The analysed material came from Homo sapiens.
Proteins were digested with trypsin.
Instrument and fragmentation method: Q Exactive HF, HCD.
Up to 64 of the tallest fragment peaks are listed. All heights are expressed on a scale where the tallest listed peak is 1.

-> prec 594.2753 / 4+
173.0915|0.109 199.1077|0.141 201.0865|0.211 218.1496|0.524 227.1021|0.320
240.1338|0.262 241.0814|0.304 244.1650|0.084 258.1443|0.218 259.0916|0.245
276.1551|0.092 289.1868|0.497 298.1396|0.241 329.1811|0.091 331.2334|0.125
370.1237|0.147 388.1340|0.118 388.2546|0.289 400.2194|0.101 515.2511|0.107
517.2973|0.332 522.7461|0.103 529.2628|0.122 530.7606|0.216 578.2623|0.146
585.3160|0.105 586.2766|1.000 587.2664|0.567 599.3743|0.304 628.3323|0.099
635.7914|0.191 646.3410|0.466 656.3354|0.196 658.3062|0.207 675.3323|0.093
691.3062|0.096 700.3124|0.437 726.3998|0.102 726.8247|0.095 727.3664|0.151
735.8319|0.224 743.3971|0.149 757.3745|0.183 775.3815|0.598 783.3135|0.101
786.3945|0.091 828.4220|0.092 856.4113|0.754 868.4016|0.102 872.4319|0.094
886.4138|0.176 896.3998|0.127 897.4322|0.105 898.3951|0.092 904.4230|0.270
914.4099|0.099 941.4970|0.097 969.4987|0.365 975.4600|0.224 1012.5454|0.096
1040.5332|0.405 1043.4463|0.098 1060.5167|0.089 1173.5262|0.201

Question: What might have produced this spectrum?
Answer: KEAAEEKEEEPEAEEEEVAAK
Est. probability: 99%

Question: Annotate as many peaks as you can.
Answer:
- 218.1496: y2
- 289.1868: y3
- 388.2546: y4
- 517.2973: y5
- 646.3410: y6
- 775.3815: y7
- 904.4230: y8
- 975.4600: y9
- 258.1443: b2
- 329.1811: b3
- 400.2194: b4
- 529.2628: b5
- 658.3062: b6
- 786.3945: b7
- 522.7461: b9++
- 1173.5262: b10
- 587.2664: b10++
- 635.7914: b11++
- 700.3124: b12++
- 735.8319: b13++
- 1043.4463: b18++
- 628.3323: y6-H2O
- 757.3745: y7-H2O
- 886.4138: y8-H2O
- 914.4099: y16-H2O++
- 240.1338: b2-H2O
- 897.4322: b8-H2O
- 578.2623: b10-H2O++
- 691.3062: b12-H2O++
- 726.8247: b13-H2O++
- 173.0915: int. EA-CO
- 199.1077: int. EP-CO
- 201.0865: int. EA
- 227.1021: int. EP
- 241.0814: int. EE-H2O
- 259.0916: int. EE
- 298.1396: int. PEA
- 370.1237: int. EEE-H2O
- 388.1340: int. EEE

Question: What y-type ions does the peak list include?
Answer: y2, y3, y4, y5, y6, y7, y8 and y9.